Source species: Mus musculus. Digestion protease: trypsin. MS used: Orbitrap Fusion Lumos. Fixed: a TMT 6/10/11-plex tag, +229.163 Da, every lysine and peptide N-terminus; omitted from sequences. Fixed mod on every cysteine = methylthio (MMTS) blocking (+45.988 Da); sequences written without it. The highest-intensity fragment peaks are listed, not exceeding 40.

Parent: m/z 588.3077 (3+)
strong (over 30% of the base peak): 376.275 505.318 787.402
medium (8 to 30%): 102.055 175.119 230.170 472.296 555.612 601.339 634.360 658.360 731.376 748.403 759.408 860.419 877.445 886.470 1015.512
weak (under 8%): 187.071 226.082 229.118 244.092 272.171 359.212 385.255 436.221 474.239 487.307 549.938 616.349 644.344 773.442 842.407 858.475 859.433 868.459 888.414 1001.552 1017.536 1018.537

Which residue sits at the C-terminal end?
K = lysine.

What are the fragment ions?
| m/z | ion |
|---|---|
| 376.28 | y_1 |
| 505.32 | y_2 |
| 634.36 | y_3 |
| 748.40 | y_4 |
| 877.45 | y_5 |
| 359.21 | b_1 |
| 472.30 | b_2 |
| 601.34 | b_3 |
| 658.36 | b_4 |
| 787.40 | b_5 |
| 886.47 | b_6 |
| 1015.51 | b_7 |
| 487.31 | y_2-H2O |
| 616.35 | y_3-H2O |
| 731.38 | y_4-NH3 |
| 859.43 | y_5-H2O |
| 860.42 | y_5-NH3 |
| 868.46 | b_6-H2O |
| 759.41 | a_5 |
| 858.48 | a_6 |
| 187.07 | int EG |
| 226.08 | int EN-H2O |
| 229.12 | int EV |
| 244.09 | int EN |
| 102.06 | Imm-E |
| 230.17 | tag ion |

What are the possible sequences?
ELEGEVENEQ[Deamidated]K
ID confidence: near certain, 99%
Could also be: nothing close

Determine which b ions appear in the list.
b1, b2, b3, b4, b5, b6 and b7.